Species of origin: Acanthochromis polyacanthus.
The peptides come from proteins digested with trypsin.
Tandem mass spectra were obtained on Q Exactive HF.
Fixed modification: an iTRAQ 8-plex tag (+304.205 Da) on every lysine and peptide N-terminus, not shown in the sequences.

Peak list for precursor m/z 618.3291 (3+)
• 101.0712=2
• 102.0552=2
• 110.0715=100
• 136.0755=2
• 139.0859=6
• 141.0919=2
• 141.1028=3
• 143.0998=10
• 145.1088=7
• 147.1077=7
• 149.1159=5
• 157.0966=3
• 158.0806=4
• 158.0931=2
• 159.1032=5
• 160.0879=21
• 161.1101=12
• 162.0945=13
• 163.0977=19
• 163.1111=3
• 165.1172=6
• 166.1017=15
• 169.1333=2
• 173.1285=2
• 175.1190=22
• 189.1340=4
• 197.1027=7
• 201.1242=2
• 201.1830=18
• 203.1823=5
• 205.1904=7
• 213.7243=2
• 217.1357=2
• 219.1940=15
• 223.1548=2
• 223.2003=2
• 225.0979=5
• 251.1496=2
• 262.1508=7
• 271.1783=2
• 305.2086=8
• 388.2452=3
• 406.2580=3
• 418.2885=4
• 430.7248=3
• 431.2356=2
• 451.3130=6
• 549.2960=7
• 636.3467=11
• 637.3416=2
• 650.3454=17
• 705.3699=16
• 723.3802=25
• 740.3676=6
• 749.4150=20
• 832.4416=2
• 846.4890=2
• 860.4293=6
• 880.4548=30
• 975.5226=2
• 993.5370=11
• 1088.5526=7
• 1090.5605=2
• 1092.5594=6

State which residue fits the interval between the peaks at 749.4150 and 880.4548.
Gap of 131.0398 observed, consistent with residue mass 131.0405 for methionine (M).

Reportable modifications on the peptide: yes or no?
The answer is no.

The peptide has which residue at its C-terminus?
Arginine [R].

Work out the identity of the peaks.
175.1190: y1+ +R; 549.2960: y5+; 650.3454: y6+ +T; 749.4150: y7+ +V; 880.4548: y8+ +M; 993.5370: y9+ +L; 406.2580: b1+ +T; 636.3467: b3+ +TE; 723.3802: b4+ +S; 860.4293: b5+ +H; 430.7248: b5++; 158.0931: y1-NH3+; 271.1783: y2-NH3+; 975.5226: y9-H2O+; 705.3699: b4-H2O+; 832.4416: a5+; 173.1285: internal-VT-CO; 197.1027: internal-SH-CO; 201.1242: internal-VT; 223.1548: internal-HL-CO; 225.0979: internal-SH; 251.1496: internal-HL; 102.0552: imm(E); 110.0715: imm(H)

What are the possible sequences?
TTESHLMVTSSSIR (99%)

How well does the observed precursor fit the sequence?
The calculated m/z is 618.3295, so the error is -0.7 ppm.

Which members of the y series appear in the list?
y1, y5, y6, y7, y8 and y9.

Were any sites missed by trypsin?
No, none.

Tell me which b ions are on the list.
b1, b3, b4 and b5.